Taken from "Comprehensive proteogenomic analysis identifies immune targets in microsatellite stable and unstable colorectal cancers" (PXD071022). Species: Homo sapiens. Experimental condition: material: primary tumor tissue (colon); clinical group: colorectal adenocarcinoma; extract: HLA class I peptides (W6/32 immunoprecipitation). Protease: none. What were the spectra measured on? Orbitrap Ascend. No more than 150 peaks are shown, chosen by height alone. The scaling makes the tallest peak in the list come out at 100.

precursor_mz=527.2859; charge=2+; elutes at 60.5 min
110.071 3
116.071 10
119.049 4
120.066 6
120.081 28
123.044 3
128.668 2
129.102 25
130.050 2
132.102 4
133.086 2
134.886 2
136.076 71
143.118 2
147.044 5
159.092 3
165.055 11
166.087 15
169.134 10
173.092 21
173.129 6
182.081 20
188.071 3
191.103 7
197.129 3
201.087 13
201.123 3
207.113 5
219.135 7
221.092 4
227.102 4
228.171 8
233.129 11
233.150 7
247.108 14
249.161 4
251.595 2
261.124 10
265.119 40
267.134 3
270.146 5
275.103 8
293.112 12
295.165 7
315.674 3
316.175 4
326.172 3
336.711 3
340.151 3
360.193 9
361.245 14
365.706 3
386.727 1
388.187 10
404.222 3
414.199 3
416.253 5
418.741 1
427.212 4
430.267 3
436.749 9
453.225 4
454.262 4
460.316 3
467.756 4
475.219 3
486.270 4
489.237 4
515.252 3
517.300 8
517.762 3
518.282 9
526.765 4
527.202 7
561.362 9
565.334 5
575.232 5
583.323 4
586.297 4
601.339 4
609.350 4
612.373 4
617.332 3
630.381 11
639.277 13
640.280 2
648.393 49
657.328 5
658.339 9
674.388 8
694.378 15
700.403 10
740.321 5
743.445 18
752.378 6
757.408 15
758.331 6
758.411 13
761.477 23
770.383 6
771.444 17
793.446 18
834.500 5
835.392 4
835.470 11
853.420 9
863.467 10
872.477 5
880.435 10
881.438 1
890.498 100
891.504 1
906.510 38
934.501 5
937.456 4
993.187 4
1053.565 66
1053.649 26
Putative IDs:
- YPVEKFVAT (99%)
Precursor mass error: +2.8 ppm; Intensity explained: 41%; Bond coverage: 7 of 8; Observed mass: 1052.557 Da
Peak identities:
m/z 120.07: y1
m/z 120.08: imm. F
m/z 136.08: imm. Y
m/z 173.09: y2-H2O
m/z 191.10: y2
m/z 233.13: a2
m/z 261.12: b2
m/z 326.17: PVE internal
m/z 360.19: b3
m/z 436.75: y8-H2O++
m/z 467.76: b8++
m/z 489.24: b4
m/z 518.28: precursor-H2O++
m/z 565.33: y5
m/z 601.34: PVEKF internal
m/z 617.33: b5
m/z 694.38: y6
m/z 700.40: PVEKFV internal
m/z 793.45: y7
m/z 835.47: a7
m/z 863.47: b7
m/z 890.50: y8
m/z 891.50: y8 13C
m/z 906.51: a8
m/z 934.50: b8
m/z 1053.57: precursor